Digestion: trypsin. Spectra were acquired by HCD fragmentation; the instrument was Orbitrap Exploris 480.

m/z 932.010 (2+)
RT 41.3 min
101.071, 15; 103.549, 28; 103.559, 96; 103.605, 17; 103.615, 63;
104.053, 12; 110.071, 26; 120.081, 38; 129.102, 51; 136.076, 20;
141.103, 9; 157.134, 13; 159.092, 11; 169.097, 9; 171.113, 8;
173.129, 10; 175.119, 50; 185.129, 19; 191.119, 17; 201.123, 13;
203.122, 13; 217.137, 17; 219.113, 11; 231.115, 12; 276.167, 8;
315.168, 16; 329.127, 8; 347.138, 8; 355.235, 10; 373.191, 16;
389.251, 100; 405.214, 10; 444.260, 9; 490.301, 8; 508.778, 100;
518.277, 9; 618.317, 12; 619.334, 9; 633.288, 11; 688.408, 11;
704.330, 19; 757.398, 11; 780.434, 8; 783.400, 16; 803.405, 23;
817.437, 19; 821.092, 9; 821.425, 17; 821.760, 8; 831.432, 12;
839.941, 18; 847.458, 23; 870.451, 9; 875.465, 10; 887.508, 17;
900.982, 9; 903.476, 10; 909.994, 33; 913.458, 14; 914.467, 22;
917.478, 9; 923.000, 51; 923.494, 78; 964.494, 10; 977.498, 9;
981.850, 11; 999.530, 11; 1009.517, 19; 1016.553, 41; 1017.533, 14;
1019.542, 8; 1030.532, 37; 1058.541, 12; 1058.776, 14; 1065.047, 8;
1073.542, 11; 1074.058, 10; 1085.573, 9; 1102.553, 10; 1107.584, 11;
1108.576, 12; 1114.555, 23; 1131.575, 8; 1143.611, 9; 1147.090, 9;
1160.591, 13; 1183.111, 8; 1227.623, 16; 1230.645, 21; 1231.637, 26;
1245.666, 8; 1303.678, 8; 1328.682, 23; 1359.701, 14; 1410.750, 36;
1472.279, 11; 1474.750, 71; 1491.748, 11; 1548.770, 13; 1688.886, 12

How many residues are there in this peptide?
16 residues in total.

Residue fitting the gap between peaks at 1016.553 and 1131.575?
That is a gap of 115.022, so it matches aspartate (D) (residue mass 115.027).

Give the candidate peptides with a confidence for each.
LAIGYTLDELRNDITR (90%)

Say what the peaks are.
136.076 Imm-Y
157.134 a2
171.113 internal IG
175.119 y1
185.129 b2
276.167 y2
355.235 b4
389.251 y3
405.214 internal AIGY
508.778 y8 2+
618.317 y5
757.398 y6-NH3
783.400 y13 2+
831.432 y14-NH3 2+
839.941 y14 2+
847.458 b8
875.465 y15 2+
887.508 y7
923.000 p-H2O 2+
923.494 p-NH3 2+
999.530 y8-NH3
1016.553 y8
1114.555 y9-NH3
1131.575 y9
1227.623 y10-NH3
1328.682 y11-NH3
1474.750 b13
1491.748 y12-NH3
1548.770 y13-NH3
1688.886 b15

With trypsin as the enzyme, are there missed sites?
1 found, after R11.

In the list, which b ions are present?
b2, b4, b8, b13 and b15.